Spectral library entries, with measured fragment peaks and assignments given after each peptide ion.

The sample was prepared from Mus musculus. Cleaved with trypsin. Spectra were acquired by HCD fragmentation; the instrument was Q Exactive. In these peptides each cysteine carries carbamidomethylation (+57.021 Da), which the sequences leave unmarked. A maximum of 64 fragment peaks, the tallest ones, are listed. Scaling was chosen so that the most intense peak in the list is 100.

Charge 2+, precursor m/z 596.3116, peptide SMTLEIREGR
(84.045 4) (immonium E-H2O)
(84.082 100)
(86.097 20) (immonium L/I)
(101.108 5)
(112.088 8) (immonium R-NH3)
(120.081 12)
(129.103 73)
(130.087 15)
(136.076 6)
(143.082 24)
(147.113 24)
(175.119 17) (y1)
(187.145 10) (int TL-CO)
(191.085 37) (a2)
(207.113 7)
(215.140 6) (int TL)
(219.080 27) (b2)
(230.151 5)
(231.149 7)
(232.141 72) (y2)
(248.160 22)
(302.119 12) (b3-H2O)
(315.688 37) (y5++)
(320.128 24) (b3)
(361.184 10) (y3)
(361.245 4)
(415.200 8) (b4-H2O)
(436.749 7) (y7++)
(469.759 5)
(487.276 18) (y8++)
(500.259 11) (y4-NH3)
(547.309 5)
(552.798 5) (y9++)
(574.299 13)
(578.795 8)
(581.305 9)
(587.307 29) (precursor-H2O++)
(589.948 20)
(590.280 14)
(590.611 7)
(613.342 15) (y5-NH3)
(630.369 9) (y5)
(633.312 7)
(697.835 15)
(698.819 7)
(704.298 6)
(712.809 18)
(742.385 24) (y6-NH3)
(755.346 31)
(759.410 5) (y6)
(769.851 4)
(820.367 6)
(828.880 46)
(831.434 5) (b7)
(855.473 15) (y7-NH3)
(856.464 4)
(872.495 5) (y7)
(913.508 5)
(932.486 12) (a8)
(956.518 21) (y8-NH3)
(960.484 30) (b8)
(973.540 4) (y8)
(1017.507 8) (b9)
(1035.514 11)
Confidence: secure